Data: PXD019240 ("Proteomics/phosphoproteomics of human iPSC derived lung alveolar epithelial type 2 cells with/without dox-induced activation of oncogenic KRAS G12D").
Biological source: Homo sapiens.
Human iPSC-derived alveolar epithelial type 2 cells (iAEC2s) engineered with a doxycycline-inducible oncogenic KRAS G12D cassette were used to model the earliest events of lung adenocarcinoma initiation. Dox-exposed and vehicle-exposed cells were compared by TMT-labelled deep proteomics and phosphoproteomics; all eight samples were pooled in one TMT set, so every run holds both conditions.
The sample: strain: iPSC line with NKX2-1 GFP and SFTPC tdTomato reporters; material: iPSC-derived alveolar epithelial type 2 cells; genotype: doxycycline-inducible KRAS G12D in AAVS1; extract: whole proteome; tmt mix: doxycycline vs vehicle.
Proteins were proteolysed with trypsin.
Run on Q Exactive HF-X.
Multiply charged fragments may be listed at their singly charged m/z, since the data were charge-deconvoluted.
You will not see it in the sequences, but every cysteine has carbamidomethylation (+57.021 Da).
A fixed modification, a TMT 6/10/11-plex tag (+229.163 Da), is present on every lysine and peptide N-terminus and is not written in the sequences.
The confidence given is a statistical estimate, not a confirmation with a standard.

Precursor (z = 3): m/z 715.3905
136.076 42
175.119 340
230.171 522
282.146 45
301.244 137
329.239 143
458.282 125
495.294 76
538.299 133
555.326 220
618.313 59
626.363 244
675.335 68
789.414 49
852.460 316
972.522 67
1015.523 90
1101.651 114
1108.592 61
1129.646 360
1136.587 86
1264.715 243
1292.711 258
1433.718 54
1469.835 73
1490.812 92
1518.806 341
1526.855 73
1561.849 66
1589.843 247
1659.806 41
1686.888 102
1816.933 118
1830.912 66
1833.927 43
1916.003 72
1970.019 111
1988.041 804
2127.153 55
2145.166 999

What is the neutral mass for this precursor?
2143.150 Da, where the mass equals 3 times (m/z − 1.00728).

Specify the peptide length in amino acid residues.
The peptide has 15 residues.

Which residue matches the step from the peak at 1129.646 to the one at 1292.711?
A gap of 163.065 fits tyrosine (Y), residue mass 163.063.

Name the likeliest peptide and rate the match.
VECGPKYPEAPPSVR
Confidence: 99%

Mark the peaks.
m/z 136.08: Y immonium
m/z 175.12: y1
m/z 230.17: tag ion
m/z 282.15: int PPS
m/z 301.24: a1
m/z 329.24: b1
m/z 458.28: b2
m/z 538.30: y5-NH3
m/z 555.33: y5
m/z 618.31: b3
m/z 626.36: y6
m/z 675.34: b4
m/z 852.46: y8
m/z 1015.52: y9
m/z 1101.65: a6
m/z 1129.65: b6
m/z 1264.72: a7
m/z 1292.71: b7
m/z 1469.84: y11
m/z 1490.81: a9
m/z 1518.81: b9
m/z 1526.86: y12
m/z 1561.85: a10
m/z 1589.84: b10
m/z 1686.89: b11

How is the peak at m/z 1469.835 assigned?
That's y11 at m/z 1469.835, in other words the last 11 residues (PKYPEAPPSVR), charge 1+.

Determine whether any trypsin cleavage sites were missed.
1, after K6.